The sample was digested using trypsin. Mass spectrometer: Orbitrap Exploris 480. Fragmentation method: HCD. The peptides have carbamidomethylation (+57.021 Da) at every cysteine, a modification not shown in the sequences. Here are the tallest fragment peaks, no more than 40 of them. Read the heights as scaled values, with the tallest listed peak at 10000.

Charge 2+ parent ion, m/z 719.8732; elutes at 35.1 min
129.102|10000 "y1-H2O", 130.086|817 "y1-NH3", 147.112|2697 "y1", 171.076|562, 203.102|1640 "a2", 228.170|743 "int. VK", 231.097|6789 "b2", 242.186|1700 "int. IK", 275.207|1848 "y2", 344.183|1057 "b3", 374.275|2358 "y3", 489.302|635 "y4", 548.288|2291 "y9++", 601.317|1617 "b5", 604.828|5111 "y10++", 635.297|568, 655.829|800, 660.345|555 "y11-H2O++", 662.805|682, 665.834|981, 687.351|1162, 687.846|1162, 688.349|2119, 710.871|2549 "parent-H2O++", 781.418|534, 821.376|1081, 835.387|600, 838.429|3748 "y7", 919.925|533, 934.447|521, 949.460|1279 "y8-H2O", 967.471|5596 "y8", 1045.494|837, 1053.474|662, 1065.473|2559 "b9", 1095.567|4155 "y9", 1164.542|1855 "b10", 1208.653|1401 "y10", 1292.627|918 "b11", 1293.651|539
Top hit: TEIKEGYEDVKK
Confidence: firm, 99%
Not ruled out: none found
Chemical formula: C63H103N15O23
Calculated monoisotopic mass: 1437.7351 Da
Error: -2.3 ppm
Bond coverage: 8 of 11
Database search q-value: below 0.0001
Neutral mass: 1437.732 Da